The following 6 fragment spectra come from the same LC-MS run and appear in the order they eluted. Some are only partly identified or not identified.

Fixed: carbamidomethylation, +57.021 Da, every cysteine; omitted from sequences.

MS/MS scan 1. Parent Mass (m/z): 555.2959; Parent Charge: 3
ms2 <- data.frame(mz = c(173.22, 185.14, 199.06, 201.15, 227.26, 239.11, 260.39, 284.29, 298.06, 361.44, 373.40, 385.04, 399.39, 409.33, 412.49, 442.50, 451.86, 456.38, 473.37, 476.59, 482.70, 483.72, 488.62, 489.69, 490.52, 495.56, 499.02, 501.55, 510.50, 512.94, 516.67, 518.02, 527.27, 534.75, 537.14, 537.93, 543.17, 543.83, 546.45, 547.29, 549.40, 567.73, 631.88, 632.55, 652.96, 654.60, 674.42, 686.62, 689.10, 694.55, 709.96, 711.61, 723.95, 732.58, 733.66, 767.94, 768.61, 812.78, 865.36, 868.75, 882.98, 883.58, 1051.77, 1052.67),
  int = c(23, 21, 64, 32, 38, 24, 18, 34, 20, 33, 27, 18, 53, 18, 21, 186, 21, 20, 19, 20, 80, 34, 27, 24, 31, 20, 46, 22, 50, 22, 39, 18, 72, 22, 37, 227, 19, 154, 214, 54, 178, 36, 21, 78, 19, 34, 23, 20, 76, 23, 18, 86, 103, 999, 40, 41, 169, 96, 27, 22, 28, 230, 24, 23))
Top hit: unassigned

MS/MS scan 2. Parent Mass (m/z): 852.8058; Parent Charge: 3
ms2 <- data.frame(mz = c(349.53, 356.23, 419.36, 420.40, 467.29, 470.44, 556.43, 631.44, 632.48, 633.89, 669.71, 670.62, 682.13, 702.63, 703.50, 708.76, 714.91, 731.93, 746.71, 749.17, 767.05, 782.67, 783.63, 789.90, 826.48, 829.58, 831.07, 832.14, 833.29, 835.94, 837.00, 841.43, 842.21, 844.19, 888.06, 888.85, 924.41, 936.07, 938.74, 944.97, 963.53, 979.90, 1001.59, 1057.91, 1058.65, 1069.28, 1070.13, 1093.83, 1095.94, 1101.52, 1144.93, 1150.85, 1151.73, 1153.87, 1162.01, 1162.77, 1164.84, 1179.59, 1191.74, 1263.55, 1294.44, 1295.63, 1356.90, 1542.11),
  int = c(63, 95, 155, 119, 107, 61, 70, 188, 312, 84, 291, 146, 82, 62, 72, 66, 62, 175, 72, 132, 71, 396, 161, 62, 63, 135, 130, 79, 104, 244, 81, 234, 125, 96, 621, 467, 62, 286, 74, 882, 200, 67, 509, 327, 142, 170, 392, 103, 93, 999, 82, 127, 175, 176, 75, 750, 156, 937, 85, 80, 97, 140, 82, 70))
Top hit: AKGVSLLLPTDVVVADKFAPDAN[Deamidated]SK
Estimated probability: 0.45
Fragment matches:
- 349.53: y(3)
- 356.23: b(4)
- 556.43: b(6)
- 632.48: y(6)
- 669.71: b(7)
- 670.62: b(7) M+1
- 682.13: y(13)++
- 703.50: y(7)
- 782.67: b(8)
- 783.63: b(8) M+1
- 829.58: y(24)+++
- 888.06: y(17)++
- 944.97: y(18)++
- 963.53: b(19)++
- 1057.91: y(20)++
- 1069.28: b(21)++
- 1093.83: y(10)
- 1095.94: b(11) or b(22)-H2O++
- 1101.52: y(21)++
- 1150.85: y(22)++
- 1164.84: y(11)
- 1179.59: y(23)++

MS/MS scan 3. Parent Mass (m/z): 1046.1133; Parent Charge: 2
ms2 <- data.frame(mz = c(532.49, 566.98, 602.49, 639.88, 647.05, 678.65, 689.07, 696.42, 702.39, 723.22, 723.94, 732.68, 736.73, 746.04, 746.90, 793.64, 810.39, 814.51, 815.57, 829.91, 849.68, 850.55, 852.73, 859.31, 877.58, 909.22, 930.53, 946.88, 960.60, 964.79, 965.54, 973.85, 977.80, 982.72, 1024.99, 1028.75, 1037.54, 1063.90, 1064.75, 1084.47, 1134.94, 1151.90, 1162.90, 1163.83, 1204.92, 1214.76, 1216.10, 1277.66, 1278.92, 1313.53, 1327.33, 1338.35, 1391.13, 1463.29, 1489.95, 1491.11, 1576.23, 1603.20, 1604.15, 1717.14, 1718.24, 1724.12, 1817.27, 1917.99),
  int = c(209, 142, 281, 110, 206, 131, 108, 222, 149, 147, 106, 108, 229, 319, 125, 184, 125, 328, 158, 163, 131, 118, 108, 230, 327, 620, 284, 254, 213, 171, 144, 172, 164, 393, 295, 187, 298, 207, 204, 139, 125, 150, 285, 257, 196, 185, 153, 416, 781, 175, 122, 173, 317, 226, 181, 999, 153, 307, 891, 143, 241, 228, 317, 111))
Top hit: LRVPTPNVSVVDLVINVEK
Estimated probability: 0.99
Modifications: none
Share of listed intensity explained: 29%
Fragment matches:
- 532.49: b(10)++
- 602.49: y(5)
- 814.51: y(7)
- 815.57: y(7) M+1
- 849.68: a(8)
- 877.58: b(8)
- 964.79: b(9)
- 1028.75: y(9)
- 1037.54: prec-H2O++
- 1063.90: b(10)
- 1162.90: b(11)
- 1163.83: b(11) M+1
- 1214.76: y(11)
- 1277.66: b(12)
- 1391.13: b(13)
- 1489.95: b(14)
- 1603.20: b(15)
- 1717.14: b(16)

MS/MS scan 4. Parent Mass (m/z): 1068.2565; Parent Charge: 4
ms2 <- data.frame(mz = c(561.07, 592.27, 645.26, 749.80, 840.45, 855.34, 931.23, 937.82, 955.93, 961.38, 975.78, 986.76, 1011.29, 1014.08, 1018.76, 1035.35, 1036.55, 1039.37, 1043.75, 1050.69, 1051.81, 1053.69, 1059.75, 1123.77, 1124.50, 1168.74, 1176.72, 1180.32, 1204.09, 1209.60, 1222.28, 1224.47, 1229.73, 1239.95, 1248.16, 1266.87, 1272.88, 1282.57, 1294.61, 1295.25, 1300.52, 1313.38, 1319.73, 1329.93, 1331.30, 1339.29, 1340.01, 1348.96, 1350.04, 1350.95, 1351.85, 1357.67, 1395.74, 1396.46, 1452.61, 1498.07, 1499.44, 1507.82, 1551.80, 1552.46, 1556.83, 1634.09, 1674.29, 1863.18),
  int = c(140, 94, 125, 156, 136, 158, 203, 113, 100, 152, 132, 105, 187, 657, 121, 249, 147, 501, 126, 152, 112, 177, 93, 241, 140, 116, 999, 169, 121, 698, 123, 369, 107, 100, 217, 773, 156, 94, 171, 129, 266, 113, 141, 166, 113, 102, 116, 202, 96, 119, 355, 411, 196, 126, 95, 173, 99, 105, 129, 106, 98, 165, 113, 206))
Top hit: VTGNTGDVNFYAQLIDDAEGLEKIENLQSHDN[Deamidated]SEIYEK
Estimated probability: 0.35
Not ruled out: VTGNTGDVNFYAQLIDDAEGLEKIEN[Deamidated]LQSHDNSEIYEK - 0.30; VTGNTGDVNFYAQLIDDAEGLEKIENLQ[Deamidated]SHDNSEIYEK - 0.15
Fragment matches (top candidate):
- 645.26: b(7)
- 749.80: y(19)+++
- 840.45: b(9)-H2O
- 1011.29: y(26)+++
- 1039.37: y(17)++
- 1209.60: y(31)+++
- 1224.47: y(21)++
- 1266.87: y(33)+++
- 1282.57: b(24)++
- 1300.52: y(34)+++
- 1339.29: y(23)++
- 1357.67: y(36)+++
- 1551.80: y(27)++

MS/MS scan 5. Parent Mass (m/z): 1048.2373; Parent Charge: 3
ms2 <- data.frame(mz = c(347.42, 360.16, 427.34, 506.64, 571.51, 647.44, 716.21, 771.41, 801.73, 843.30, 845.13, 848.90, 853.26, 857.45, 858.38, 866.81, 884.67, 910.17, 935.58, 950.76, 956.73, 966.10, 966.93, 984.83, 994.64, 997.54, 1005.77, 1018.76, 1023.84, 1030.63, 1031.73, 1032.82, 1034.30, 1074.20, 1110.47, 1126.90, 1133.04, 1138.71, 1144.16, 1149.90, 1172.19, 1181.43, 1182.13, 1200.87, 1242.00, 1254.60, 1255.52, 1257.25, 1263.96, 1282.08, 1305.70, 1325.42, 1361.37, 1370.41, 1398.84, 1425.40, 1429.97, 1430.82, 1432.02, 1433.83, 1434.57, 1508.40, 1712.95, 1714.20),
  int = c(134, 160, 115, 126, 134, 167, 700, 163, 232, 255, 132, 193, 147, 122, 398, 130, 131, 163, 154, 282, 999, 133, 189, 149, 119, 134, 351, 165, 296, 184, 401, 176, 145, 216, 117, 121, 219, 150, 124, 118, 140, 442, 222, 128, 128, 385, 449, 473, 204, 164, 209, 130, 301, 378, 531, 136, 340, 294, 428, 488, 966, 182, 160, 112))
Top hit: YLAGETFTLTDLHHIPAIQ[Deamidated]YLLGTPTKK
Estimated probability: 0.80
Fragment matches:
- 716.21: y(13)++
- 857.45: y(8)
- 966.10: y(17)++
- 997.54: b(18)++
- 1023.84: y(18)++
- 1074.20: y(19)++
- 1172.19: y(21)-H2O++
- 1181.43: y(21)++
- 1254.60: y(22)++
- 1305.70: y(23)++
- 1433.83: y(26)++
- 1712.95: b(15)

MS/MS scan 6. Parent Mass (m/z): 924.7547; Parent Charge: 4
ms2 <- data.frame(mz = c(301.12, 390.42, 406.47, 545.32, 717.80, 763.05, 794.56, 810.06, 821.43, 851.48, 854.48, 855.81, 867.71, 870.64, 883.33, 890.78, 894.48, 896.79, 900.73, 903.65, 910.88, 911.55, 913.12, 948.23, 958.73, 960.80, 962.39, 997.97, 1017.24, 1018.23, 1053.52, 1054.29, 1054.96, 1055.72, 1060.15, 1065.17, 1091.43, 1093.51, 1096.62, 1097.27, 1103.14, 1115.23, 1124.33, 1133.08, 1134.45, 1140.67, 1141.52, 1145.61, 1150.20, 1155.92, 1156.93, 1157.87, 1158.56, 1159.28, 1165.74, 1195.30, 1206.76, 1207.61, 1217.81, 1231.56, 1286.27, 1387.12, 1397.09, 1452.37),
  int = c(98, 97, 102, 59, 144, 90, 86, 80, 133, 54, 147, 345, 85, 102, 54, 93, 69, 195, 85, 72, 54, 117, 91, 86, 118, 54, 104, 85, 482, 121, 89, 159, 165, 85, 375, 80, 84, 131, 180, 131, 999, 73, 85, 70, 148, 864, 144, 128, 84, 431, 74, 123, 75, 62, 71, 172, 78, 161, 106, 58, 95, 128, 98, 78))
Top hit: IYIEQFEPDVSKHDVDAQIALKPLIDLALSVSK as its M+1 isotope
Estimated probability: 0.90
Modifications: none
Share of listed intensity explained: 36%
Fragment matches:
- 390.42: b(3)
- 794.56: b(6)
- 821.43: y(23)+++
- 851.48: b(14)++
- 854.48: y(24)+++
- 890.78: y(17)++
- 948.23: y(18)++
- 958.73: b(16)++
- 997.97: y(19)++
- 1017.24: y(28)+++
- 1054.96: y(20)++ or b(28)+++
- 1140.67: y(31)+++
- 1150.20: b(20)++
- 1155.92: y(11)
- 1156.93: y(11) M+1
- 1206.76: b(21)++
- 1231.56: y(23)++
- 1387.12: y(26)++
- 1397.09: y(13)

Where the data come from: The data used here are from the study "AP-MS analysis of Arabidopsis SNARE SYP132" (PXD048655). Sample origin: Arabidopsis thaliana. Experimental condition: material: plasma membrane fraction, GFP-trap co-immunoprecipitate. Proteolytic enzyme: trypsin. Acquired on LTQ Orbitrap Elite with CID. Expect fragment mass errors of up to 0.5 m/z.